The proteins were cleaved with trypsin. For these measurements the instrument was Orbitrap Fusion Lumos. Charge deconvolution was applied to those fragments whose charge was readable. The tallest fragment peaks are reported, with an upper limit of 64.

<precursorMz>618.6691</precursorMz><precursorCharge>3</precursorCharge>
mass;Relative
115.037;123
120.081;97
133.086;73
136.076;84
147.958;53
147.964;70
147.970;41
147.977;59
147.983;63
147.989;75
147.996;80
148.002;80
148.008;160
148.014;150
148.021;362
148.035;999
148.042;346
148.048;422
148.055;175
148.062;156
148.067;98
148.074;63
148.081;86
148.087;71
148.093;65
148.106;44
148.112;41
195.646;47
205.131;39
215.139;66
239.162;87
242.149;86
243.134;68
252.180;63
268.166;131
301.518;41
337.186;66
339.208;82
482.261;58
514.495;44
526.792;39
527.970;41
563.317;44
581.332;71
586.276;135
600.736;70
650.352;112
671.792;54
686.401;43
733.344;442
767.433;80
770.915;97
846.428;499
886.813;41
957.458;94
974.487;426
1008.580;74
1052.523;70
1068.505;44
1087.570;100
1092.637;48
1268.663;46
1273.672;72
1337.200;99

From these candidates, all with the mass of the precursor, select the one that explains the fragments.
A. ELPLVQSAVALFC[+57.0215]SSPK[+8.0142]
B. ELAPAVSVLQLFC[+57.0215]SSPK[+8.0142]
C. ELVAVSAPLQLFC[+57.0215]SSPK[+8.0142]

Answer B: ELAPAVSVLQLFC[+57.0215]SSPK[+8.0142].

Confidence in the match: confident
Peak annotations: 846.428 y_7, 733.344 y_6, 974.487 y_8, 586.276 y_5, 268.166 internal PAV, 650.352 b_7-H2O, 1087.570 y_9, 120.081 F immonium, 770.915 y_14++, 957.458 y_8-NH3, 767.433 b_8, 1008.580 b_10, 1273.672 y_11, 581.332 b_6, 243.134 b_2, 215.139 a_2, 252.180 y_2, 482.261 b_5, 563.317 b_6-H2O